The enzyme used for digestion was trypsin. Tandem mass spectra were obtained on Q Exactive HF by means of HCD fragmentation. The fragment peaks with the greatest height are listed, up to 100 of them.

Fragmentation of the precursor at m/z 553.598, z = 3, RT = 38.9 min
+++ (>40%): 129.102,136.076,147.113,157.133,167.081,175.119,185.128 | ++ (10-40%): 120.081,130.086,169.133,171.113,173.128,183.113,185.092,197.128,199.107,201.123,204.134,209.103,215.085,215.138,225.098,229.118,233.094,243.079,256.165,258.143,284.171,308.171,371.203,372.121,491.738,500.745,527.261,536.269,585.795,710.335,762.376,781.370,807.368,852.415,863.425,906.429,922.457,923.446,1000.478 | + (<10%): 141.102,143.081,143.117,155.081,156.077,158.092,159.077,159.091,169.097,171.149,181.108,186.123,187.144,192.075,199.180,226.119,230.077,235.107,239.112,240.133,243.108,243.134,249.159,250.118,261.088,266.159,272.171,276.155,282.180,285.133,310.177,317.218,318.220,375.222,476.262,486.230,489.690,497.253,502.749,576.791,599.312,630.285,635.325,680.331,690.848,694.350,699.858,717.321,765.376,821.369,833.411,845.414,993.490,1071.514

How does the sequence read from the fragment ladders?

The precursor ion (m/z 553.598, charge 3+) has a neutral mass of 1657.772 Da.

Stepping through the y ions from the C-terminus, beginning from water plus a proton (19.018):
y1 147.113: +128.095 = K
y2 284.171: +137.058 = H
y3 371.203: +87.032 = S
y4 486.230: +115.027 = D
y5 599.312: +113.082 = L/I
y6 762.376: +163.064 = Y
y7 863.425: +101.049 = T
y8 1000.478: +137.053 = H
y9 1071.514: +71.036 = A
Taking the last y ion from MH+ leaves 587.27 = a gap (residues unknown)

These singly charged ions give only part of the sequence: [587.27 Da]AHTYLDSHK. Any L could be I.

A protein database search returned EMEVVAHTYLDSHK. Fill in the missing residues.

EMEVV weighs 587.262, for the gap of 587.27.
Calculated mass 1657.777 Da; observed 1657.772 Da.

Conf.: 99%
Annotation: {"129.102": "y1-H2O", "136.076": "immonium Y", "147.113": "y1", "863.425": "y7", "130.086": "y1-NH3", "233.094": "a2", "371.203": "y3", "372.121": "b3-H2O", "243.079": "b2-H2O", "500.745": "y8^2", "536.269": "y9^2", "491.738": "y8-H2O^2", "762.376": "y6", "585.795": "y10^2", "527.261": "y9-H2O^2", "284.171": "y2", "308.171": "internal VAH", "1000.478": "y8", "1071.514": "y9", "599.312": "y5", "261.088": "b2", "690.848": "y12-H2O^2", "635.325": "y11^2", "576.791": "y10-H2O^2", "765.376": "y13^2", "266.159": "y2-H2O", "235.107": "y4-NH3^2", "486.230": "y4", "699.858": "y12^2", "845.414": "y7-H2O"}